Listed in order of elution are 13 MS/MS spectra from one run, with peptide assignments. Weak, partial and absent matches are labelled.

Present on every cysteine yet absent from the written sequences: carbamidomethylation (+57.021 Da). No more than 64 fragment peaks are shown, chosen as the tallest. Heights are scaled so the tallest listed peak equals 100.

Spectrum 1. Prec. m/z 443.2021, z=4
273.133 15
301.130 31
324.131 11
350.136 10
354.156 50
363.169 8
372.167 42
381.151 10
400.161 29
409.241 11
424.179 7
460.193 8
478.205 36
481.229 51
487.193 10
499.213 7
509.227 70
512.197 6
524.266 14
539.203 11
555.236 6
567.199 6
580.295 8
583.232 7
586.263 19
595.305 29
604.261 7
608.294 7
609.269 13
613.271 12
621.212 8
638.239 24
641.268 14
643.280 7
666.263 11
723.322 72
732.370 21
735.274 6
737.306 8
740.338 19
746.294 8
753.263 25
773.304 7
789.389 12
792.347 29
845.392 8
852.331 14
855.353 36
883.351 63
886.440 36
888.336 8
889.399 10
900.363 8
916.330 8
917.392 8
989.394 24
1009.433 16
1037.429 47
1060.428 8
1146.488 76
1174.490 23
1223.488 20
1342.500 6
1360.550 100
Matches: no reliable match

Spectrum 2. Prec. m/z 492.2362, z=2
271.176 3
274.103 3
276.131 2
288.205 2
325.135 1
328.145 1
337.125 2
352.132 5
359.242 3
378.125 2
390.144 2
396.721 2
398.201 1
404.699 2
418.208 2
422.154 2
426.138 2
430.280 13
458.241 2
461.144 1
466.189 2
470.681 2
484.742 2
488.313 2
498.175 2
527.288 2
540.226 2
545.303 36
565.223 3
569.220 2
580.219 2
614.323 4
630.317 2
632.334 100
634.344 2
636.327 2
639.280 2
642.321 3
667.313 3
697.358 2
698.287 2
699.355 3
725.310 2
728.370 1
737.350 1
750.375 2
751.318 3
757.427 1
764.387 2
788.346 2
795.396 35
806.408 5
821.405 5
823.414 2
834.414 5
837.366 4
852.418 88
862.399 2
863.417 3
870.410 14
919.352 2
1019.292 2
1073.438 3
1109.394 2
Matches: none found

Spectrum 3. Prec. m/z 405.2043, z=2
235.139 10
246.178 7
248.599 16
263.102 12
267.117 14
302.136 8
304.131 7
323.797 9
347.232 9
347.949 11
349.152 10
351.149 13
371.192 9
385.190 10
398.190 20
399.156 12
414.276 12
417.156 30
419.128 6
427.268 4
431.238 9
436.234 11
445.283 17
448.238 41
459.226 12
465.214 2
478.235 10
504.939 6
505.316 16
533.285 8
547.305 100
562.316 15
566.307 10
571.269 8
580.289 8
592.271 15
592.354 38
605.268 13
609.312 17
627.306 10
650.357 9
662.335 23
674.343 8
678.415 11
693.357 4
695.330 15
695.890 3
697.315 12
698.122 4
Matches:
1. FDVSDVK, probability 65%
Ion assignments:
246.178  y(2)
263.102  b(2)
302.136  internal DVS
448.238  y(4)
547.305  y(5)
662.335  y(6)

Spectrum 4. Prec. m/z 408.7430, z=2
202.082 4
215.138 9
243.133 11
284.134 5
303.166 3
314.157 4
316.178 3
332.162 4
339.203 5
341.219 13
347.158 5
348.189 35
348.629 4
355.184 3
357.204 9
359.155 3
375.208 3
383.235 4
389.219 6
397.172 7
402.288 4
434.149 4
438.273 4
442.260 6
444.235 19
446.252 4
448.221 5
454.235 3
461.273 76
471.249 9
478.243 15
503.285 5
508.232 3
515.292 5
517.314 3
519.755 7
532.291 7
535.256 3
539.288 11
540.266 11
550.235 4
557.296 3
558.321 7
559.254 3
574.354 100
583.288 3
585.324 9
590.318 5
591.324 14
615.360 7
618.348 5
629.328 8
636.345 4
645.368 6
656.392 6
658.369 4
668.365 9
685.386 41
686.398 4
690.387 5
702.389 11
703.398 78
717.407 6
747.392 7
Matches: none found

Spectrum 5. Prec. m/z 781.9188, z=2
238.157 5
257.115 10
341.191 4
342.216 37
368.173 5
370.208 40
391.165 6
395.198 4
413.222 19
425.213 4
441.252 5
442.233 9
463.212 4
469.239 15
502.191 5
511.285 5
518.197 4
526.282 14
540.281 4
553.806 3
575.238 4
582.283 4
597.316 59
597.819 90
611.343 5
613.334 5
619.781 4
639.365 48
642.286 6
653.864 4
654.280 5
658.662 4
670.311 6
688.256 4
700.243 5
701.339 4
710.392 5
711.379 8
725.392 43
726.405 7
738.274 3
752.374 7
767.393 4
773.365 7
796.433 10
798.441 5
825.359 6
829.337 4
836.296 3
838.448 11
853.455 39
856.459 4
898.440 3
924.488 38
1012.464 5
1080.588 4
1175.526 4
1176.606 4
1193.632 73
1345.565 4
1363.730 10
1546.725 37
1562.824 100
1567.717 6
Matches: no reliable match

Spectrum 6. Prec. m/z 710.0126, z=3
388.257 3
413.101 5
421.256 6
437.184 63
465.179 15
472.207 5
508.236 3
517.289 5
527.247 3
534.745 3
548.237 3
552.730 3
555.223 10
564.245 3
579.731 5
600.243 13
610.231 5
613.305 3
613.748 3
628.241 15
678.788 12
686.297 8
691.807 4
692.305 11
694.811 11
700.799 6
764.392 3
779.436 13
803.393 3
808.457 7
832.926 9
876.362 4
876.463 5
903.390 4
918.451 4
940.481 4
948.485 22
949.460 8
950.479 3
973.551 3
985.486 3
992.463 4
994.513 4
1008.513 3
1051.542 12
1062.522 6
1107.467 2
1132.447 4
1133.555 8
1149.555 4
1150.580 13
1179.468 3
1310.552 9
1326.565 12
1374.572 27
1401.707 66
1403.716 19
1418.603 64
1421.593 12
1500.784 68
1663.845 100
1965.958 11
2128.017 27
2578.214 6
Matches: unidentified

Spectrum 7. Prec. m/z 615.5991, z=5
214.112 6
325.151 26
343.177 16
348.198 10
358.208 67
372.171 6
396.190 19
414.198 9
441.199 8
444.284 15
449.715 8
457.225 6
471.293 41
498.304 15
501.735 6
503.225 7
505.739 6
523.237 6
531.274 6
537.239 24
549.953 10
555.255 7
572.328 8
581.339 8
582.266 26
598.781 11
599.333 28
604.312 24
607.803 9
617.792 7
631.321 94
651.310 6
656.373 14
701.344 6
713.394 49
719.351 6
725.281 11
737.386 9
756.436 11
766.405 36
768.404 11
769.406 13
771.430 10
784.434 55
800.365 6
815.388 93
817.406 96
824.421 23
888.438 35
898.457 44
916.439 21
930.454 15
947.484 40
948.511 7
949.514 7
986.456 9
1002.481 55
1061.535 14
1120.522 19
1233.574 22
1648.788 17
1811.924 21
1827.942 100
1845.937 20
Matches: unknown
A peptide near this m/z would explain some peaks: EVNAWCLPGGK/2 at m/z 615.80, with y(4) 358.208, b(4) 414.198, y(5) 471.293, y(6) 631.321, y(7) 817.406, y(8) 888.438, y(9) 1002.481

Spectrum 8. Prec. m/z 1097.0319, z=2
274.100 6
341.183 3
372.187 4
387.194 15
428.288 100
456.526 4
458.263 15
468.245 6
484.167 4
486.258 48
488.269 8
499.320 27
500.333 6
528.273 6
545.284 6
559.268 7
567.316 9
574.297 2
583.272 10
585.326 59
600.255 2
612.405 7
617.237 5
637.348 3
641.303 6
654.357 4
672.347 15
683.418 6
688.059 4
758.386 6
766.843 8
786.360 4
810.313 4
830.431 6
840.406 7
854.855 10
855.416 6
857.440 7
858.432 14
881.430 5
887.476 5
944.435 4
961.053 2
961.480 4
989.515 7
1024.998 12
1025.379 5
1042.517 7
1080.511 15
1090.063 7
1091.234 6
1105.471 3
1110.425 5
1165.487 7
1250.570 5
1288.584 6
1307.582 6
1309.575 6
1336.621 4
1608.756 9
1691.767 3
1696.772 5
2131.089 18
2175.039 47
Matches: no peptide assigned

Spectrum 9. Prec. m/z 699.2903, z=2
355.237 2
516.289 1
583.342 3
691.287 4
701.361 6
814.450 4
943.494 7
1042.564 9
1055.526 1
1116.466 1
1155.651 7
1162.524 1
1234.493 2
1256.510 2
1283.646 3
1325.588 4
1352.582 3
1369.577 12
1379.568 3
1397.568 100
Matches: no peptide assigned

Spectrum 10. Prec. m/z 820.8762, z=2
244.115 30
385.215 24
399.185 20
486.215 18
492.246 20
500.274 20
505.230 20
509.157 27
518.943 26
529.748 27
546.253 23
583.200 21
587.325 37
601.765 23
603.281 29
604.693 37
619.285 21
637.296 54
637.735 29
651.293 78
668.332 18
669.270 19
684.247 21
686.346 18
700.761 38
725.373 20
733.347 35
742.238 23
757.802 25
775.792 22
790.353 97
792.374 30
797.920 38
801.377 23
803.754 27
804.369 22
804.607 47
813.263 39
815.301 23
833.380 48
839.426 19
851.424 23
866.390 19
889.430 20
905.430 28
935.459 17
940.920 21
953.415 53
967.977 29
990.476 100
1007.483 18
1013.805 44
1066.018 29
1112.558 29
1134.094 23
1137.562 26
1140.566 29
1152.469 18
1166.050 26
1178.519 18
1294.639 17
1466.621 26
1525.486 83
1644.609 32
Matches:
1. SSESLFSIGNGAMGQR, probability 25%
Ion assignments:
486.215  b(5)-H2O
651.293  b(6)
733.347  y(7)
790.353  y(8)
851.424  b(8)
990.476  y(10)
1137.562  y(11)

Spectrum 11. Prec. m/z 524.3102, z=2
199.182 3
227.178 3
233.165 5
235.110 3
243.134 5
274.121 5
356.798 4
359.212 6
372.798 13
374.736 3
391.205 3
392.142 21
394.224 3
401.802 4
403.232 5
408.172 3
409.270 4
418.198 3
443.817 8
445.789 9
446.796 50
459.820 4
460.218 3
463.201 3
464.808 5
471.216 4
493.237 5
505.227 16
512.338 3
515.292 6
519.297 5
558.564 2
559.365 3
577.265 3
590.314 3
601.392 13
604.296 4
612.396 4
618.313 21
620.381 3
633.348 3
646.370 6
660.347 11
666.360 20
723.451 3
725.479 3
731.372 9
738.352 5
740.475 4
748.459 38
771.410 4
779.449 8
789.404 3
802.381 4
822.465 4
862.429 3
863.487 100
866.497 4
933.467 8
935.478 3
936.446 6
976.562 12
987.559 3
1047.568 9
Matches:
1. AIDFELLVK, probability 60%
Ion assignments:
374.736  y(6)(2+)
392.142  internal DFE
505.227  internal IDFE
601.392  y(5)
748.459  y(6)
863.487  y(7)
976.562  y(8)

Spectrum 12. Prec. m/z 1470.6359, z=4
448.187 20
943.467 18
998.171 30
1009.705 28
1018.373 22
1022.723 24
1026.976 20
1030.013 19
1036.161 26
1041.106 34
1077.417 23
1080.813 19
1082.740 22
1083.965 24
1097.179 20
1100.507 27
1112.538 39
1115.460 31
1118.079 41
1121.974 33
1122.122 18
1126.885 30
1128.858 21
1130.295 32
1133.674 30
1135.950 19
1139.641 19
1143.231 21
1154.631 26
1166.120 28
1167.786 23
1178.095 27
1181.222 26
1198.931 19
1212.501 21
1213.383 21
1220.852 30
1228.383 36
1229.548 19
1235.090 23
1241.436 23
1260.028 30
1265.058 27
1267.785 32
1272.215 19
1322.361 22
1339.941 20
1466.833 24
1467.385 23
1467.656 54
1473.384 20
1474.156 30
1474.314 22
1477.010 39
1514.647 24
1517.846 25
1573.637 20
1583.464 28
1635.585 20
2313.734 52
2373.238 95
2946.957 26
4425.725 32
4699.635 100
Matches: no reliable match

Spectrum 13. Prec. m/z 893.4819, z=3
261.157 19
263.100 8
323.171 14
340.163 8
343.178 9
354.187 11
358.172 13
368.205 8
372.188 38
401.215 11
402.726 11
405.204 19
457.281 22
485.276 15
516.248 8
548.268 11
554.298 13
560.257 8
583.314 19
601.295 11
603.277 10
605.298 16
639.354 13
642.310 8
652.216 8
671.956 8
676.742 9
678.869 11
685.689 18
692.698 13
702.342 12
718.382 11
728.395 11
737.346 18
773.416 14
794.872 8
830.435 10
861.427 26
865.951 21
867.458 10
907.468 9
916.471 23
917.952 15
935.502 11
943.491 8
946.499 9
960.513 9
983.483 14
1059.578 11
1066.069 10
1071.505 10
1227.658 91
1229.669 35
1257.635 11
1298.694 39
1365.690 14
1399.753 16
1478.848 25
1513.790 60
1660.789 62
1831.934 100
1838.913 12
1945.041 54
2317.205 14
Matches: no peptide assigned

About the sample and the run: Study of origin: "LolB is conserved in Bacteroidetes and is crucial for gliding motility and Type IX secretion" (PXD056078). Organism of origin: Flavobacterium johnsoniae. Digestion of the proteins employed trypsin. Instrument = timsTOF Pro.